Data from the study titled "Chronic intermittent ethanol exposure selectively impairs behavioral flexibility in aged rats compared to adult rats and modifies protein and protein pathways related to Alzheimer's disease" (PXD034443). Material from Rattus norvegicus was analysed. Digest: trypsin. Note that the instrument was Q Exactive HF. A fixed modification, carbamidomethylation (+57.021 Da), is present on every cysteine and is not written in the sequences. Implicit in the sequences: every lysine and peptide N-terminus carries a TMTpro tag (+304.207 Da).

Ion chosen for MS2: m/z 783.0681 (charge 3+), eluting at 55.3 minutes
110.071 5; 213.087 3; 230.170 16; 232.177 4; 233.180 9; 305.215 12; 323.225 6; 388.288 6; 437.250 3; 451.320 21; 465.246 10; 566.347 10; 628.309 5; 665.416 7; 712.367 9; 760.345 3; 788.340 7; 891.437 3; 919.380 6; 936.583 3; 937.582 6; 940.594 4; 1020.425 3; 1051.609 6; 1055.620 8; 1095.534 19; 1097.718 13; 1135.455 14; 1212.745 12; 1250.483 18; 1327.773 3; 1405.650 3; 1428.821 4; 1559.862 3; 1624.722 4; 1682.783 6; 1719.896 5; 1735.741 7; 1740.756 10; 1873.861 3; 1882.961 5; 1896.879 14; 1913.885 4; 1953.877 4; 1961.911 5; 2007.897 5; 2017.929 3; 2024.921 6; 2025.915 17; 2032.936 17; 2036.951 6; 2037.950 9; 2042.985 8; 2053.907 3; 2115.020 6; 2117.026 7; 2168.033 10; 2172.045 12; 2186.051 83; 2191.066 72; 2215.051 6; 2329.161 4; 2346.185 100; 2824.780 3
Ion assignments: cleaved tag = 305.215; a1 = 437.250; y1 = 451.320; b1 = 465.246; y2 = 566.347; b2 = 628.309; y3 = 665.416; a3 = 760.345; b3 = 788.340; b9^2 = 891.437; b4 = 919.380; b5 = 1020.425; y4 = 1097.718; b6 = 1135.455; y5 = 1212.745; b7 = 1250.483; y6 = 1327.773; y7 = 1428.821; y8 = 1559.862; b8 = 1682.783; y9 = 1719.896; y10 = 1882.961; b10 = 1896.879
Call: CYCMTDDKVDK (near certain, 99%)
Modified residues: only the fixed ones | Elemental formula: C81[13C]21H166N18[15N]6O31S3 | Precursor error: -0.6 ppm | Matched intensity: 26% | Backbone bonds with an ion: 10 of 10 | Organism: Rattus norvegicus | Precursor neutral mass: 2346.182 Da | Order taken from the database: none